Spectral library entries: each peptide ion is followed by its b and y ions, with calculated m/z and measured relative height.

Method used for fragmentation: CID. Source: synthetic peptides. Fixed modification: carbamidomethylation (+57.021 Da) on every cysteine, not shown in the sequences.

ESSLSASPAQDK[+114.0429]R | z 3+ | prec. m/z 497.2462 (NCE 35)
BEGIN PEAKS
[209.1321:20] = y2(2+),
[414.7198:380] = y6(2+),
[417.1980:90] = b4,
[458.2358:400] = y7(2+),
[504.2300:10] = b5,
[532.2838:20] = y3,
[537.2703:999] = y9(2+),
[593.8124:50] = y10(2+),
[637.3284:80] = y11(2+),
[658.3099:30] = b12(2+),
[660.3423:30] = y4,
[828.4323:10] = y6
END PEAKS

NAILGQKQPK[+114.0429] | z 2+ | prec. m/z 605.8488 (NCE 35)
BEGIN PEAKS
[186.0873:30] = b2,
[261.1557:80] = y1,
[299.1714:490] = b3,
[358.2085:999] = y2,
[412.2554:140] = b4,
[427.2481:20] = b8(2+),
[456.7667:60] = y7(2+),
[469.2769:110] = b5,
[486.2671:50] = y3,
[513.3087:200] = y8(2+),
[548.8273:250] = y9(2+),
[597.3355:210] = b6,
[614.3621:90] = y4,
[725.4304:140] = b7,
[742.4206:80] = y5,
[799.4421:599] = y6,
[853.4890:749] = b8,
[912.5261:569] = y7,
[950.5418:30] = b9,
[1025.6102:30] = y8
END PEAKS

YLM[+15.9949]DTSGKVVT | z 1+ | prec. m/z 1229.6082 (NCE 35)
BEGIN PEAKS
[503.3188:20] = y5,
[539.2170:20] = b4,
[590.3508:20] = y6,
[640.2647:60] = b5,
[691.3985:80] = y7,
[727.2967:50] = b6,
[784.3182:50] = b7,
[806.4254:30] = y8,
[912.4131:210] = b8,
[953.4608:30] = y9,
[1011.4816:679] = b9,
[1110.5499:999] = b10
END PEAKS

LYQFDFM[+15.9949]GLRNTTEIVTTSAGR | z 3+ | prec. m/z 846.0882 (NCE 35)
BEGIN PEAKS
[277.1547:29] = b2,
[296.6561:29] = y6(2+),
[303.1775:101] = y3,
[346.1903:29] = y7(2+),
[390.2096:232] = y4,
[402.7323:43] = y8(2+),
[405.2133:58] = b3,
[467.2536:14] = y9(2+),
[491.2572:434] = y5,
[517.7775:72] = y10(2+),
[552.2817:58] = b4,
[568.3013:58] = y11(2+),
[592.3049:854] = y6,
[625.3228:72] = y12(2+),
[644.3132:188] = b10(2+),
[667.3086:72] = b5,
[691.3734:622] = y7,
[701.3347:116] = b11(2+),
[703.3734:434] = y13(2+),
[751.8585:203] = b12(2+),
[759.9153:333] = y14(2+),
[788.4261:304] = y15(2+),
[802.3823:811] = b13(2+),
[804.4574:391] = y8,
[814.3770:767] = b6,
[861.9438:72] = y16(2+),
[866.9036:507] = b14(2+),
[923.4456:724] = b15(2+),
[933.5000:376] = y9,
[935.4780:159] = y17(2+),
[961.4124:130] = b7,
[972.9799:999] = b16(2+),
[992.9915:159] = y18(2+),
[1018.4339:101] = b8,
[1023.5037:622] = b17(2+),
[1034.5476:217] = y10,
[1066.5256:434] = y19(2+),
[1074.0275:348] = b18(2+),
[1117.5436:246] = b19(2+),
[1130.5549:376] = y20(2+),
[1131.5179:348] = b9,
[1135.5953:101] = y11,
[1153.0621:116] = b20(2+),
[1181.5729:145] = b21(2+),
[1212.0867:58] = y21(2+),
[1249.6383:43] = y12,
[1287.6190:72] = b10,
[1405.7394:29] = y13,
[1518.8235:145] = y14
END PEAKS

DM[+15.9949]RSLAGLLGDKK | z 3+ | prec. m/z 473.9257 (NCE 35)
BEGIN PEAKS
[147.1128:58] = y1,
[275.2078:796] = y2,
[280.6738:145] = y5(2+),
[310.1471:29] = b5(2+),
[337.2158:87] = y6(2+),
[345.6656:43] = b6(2+),
[365.7265:203] = y7(2+),
[374.1763:159] = b7(2+),
[390.2347:58] = y3,
[401.2451:130] = y8(2+),
[419.1707:29] = b3,
[430.7184:579] = b8(2+),
[447.2562:999] = y4,
[457.7871:14] = y9(2+),
[487.2604:333] = b9(2+),
[501.3031:29] = y10(2+),
[506.2028:58] = b4,
[515.7711:72] = b10(2+),
[560.3402:680] = y5,
[573.2846:753] = b11(2+),
[579.3537:29] = y11(2+),
[619.2868:203] = b5,
[637.3321:29] = b12(2+),
[673.4243:58] = y6,
[690.3239:232] = b6,
[730.4457:217] = y7,
[747.3454:304] = b7,
[801.4828:58] = y8,
[860.4294:507] = b8
END PEAKS

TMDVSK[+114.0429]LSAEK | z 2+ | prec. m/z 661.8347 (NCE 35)
BEGIN PEAKS
[233.0954:140] = b2,
[276.1554:80] = y2,
[347.1925:160] = y3,
[348.1224:440] = b3,
[434.2245:500] = y4,
[438.7429:80] = y7(2+),
[447.1908:110] = b4,
[488.2771:80] = y8(2+),
[488.7420:20] = b8(2+),
[524.2606:10] = b9(2+),
[534.2228:60] = b5,
[545.7906:709] = y9(2+),
[547.3086:689] = y5,
[611.3108:140] = y10(2+),
[776.3607:150] = b6,
[789.4465:280] = y6,
[876.4785:999] = y7,
[889.4448:300] = b7,
[975.5469:320] = y8,
[976.4768:260] = b8,
[1047.5139:100] = b9,
[1090.5739:749] = y9,
[1176.5565:160] = b10
END PEAKS

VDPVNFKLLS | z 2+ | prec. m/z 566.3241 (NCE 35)
BEGIN PEAKS
[215.1026:30] = b2,
[219.1339:10] = y2,
[312.1554:10] = b3,
[411.2238:20] = b4,
[457.2607:10] = b8(2+),
[459.2764:999] = y8(2+),
[513.8027:190] = b9(2+),
[516.7899:30] = y9(2+),
[525.2667:10] = b5,
[607.3813:20] = y5,
[672.3351:30] = b6,
[721.4243:70] = y6,
[913.5142:30] = b8,
[917.5455:100] = y8,
[1026.5983:20] = b9
END PEAKS

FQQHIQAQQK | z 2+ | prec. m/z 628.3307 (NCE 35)
BEGIN PEAKS
[275.1714:97] = y2,
[276.1343:375] = b2,
[391.7008:69] = b6(2+),
[403.2299:139] = y3,
[404.1928:250] = b3,
[426.7379:55] = y7(2+),
[427.2194:14] = b7(2+),
[474.2671:611] = y4,
[491.2487:319] = b8(2+),
[541.2518:500] = b4,
[554.7965:222] = y9(2+),
[555.2780:139] = b9(2+),
[602.3256:985] = y5,
[654.3358:597] = b5,
[715.4097:874] = y6,
[782.3944:430] = b6,
[852.4686:999] = y7,
[853.4315:888] = b7,
[980.5272:569] = y8,
[981.4901:597] = b8,
[1108.5858:14] = y9,
[1109.5487:250] = b9
END PEAKS

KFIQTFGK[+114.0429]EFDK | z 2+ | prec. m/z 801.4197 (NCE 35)
BEGIN PEAKS
[262.1397:110] = y2,
[276.1707:70] = b2,
[383.2183:10] = b6(2+),
[389.2547:240] = b3,
[409.2082:220] = y3,
[411.7291:20] = b7(2+),
[492.7429:20] = y7(2+),
[517.3133:80] = b4,
[532.7980:20] = b8(2+),
[538.2507:180] = y4,
[543.2667:10] = y8(2+),
[597.3193:60] = b9(2+),
[607.2960:70] = y9(2+),
[618.3610:110] = b5,
[663.8381:100] = y10(2+),
[670.8535:50] = b10(2+),
[728.3670:400] = b11(2+),
[737.3723:639] = y11(2+),
[765.4294:300] = b6,
[780.3887:200] = y5,
[822.4509:70] = b7,
[837.4101:779] = y6,
[984.4785:659] = y7,
[1064.5887:210] = b8,
[1085.5262:999] = y8,
[1193.6313:320] = b9,
[1213.5847:470] = y9,
[1326.6688:569] = y10,
[1340.6997:220] = b10,
[1455.7267:320] = b11,
[1473.7373:400] = y11
END PEAKS